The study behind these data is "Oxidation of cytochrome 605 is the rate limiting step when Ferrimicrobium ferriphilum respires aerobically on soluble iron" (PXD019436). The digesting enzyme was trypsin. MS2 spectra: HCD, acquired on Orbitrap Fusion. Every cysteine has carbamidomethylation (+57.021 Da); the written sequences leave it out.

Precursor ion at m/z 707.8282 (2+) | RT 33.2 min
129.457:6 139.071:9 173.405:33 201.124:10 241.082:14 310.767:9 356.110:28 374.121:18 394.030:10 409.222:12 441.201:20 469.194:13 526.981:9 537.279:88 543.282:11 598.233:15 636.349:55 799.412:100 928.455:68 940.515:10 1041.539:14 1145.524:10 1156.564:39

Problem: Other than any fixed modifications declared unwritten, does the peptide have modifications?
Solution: No, there is none to report.

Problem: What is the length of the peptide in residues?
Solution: It has 12 residues.

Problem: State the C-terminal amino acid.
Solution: R, arginine.

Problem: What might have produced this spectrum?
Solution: EEDLEYVGASFR 99%

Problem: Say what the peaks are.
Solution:
m/z 799.412: y(7)
m/z 537.279: y(5)
m/z 928.455: y(8)
m/z 636.349: y(6)
m/z 1156.564: y(10)
m/z 356.110: b(3)-H2O
m/z 374.121: b(3)
m/z 598.233: b(5)-H2O
m/z 241.082: b(2)-H2O
m/z 1041.539: y(9)
m/z 469.194: b(4)-H2O
m/z 409.222: y(3)

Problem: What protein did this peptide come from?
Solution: Carbon monoxide dehydrogenase large chain (cutL1, A0A0D8FW69), residues 585 to 596.

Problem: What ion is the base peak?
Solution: mz=799.412; ion=y(7); description=the last 7 residues (YVGASFR), charge 1+

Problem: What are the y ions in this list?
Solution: y3, y5, y6, y7, y8, y9 and y10.